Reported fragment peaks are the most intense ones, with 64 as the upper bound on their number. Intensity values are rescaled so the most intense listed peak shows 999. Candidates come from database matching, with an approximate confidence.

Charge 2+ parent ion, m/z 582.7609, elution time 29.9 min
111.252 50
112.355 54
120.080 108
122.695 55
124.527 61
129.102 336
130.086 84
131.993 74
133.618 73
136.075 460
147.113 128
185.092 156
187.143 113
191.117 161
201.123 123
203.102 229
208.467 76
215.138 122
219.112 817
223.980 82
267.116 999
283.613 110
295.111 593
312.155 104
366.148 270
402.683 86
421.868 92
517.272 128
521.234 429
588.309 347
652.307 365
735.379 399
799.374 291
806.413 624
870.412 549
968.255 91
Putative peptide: YMAFATSAM(ox)R
Match probability: 90%
Elemental formula: C50H77N13O15S2 | Monoisotopic mass: 1163.5104 Da | Share of listed intensity explained: 69% | Cleavages seen: 3 of 9 | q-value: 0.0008 | From protein: Ppx/GppA phosphatase (Fjoh_4534, A5FB83) | Species: Flavobacterium johnsoniae | Neutral mass: 1163.507 Da | Residues the ladder does not order: Y1-M2, A5-R10
Identified fragments: 267.12 a(2)+, 219.11 internal AF, 806.41 y(8)-CH4SO+, 295.11 b(2)+, 870.41 y(8)+, 136.08 Imm-Y, 735.38 y(7)-CH4SO+, 652.31 y(6)+, 588.31 y(6)-CH4SO+, 799.37 y(7)+, 366.15 b(3)+, 191.12 internal AF-CO, 517.27 y(5)-CH4SO+, 120.08 Imm-F

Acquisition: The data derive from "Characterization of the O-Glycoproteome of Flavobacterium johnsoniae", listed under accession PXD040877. In terms of species, the sample is from Flavobacterium johnsoniae UW101. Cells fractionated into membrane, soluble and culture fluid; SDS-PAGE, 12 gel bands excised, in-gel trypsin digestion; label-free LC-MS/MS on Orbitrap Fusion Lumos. Experimental condition: strain: UW101; extract: SDS-PAGE gel bands, trypsin digest. Peptides were produced with trypsin as the protease. Instrument for these spectra: Orbitrap Fusion Lumos.